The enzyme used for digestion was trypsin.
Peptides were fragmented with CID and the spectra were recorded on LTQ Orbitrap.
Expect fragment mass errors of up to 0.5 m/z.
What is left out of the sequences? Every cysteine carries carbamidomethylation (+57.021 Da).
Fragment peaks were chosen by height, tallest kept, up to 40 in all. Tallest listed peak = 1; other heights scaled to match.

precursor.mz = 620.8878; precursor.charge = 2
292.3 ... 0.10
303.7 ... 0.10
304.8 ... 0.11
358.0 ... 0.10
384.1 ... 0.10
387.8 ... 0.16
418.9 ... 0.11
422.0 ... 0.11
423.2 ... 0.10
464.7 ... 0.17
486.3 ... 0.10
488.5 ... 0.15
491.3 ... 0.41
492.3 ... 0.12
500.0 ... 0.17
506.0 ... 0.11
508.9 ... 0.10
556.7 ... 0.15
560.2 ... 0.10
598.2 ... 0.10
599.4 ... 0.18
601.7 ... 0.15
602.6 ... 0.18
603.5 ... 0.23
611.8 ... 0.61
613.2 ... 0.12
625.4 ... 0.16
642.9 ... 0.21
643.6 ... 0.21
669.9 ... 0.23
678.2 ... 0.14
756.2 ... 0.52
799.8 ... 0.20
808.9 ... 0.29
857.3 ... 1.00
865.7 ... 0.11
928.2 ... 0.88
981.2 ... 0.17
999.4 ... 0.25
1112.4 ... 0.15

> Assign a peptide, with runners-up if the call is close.
GAIAATLPKGTLK
Estimated probability: 99%
Not ruled out: none

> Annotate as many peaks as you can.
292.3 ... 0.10 n/a
303.7 ... 0.10 n/a
304.8 ... 0.11 n/a
358.0 ... 0.10 n/a
384.1 ... 0.10 b5
387.8 ... 0.16 n/a
418.9 ... 0.11 n/a
422.0 ... 0.11 n/a
423.2 ... 0.10 n/a
464.7 ... 0.17 y9^2+
486.3 ... 0.10 n/a
488.5 ... 0.15 n/a
491.3 ... 0.41 b11^2+ or y10-H2O^2+
492.3 ... 0.12 n/a
500.0 ... 0.17 y10^2+
506.0 ... 0.11 n/a
508.9 ... 0.10 n/a
556.7 ... 0.15 y11^2+
560.2 ... 0.10 n/a
598.2 ... 0.10 b7
599.4 ... 0.18 n/a
601.7 ... 0.15 n/a
602.6 ... 0.18 n/a
603.5 ... 0.23 n/a
611.8 ... 0.61 prec-H2O^2+
613.2 ... 0.12 n/a
625.4 ... 0.16 n/a
642.9 ... 0.21 y6
643.6 ... 0.21 n/a
669.9 ... 0.23 n/a
678.2 ... 0.14 n/a
756.2 ... 0.52 y7
799.8 ... 0.20 n/a
808.9 ... 0.29 n/a
857.3 ... 1.00 y8
865.7 ... 0.11 n/a
928.2 ... 0.88 y9
981.2 ... 0.17 b11
999.4 ... 0.25 y10
1112.4 ... 0.15 y11

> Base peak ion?
What appears at m/z 857.3 is y8, namely the last 8 residues (TLPKGTLK), charge 1+.

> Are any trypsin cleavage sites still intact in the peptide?
Missed cleavage count: 1; located after K9.

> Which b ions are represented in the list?
b5, b7 and b11.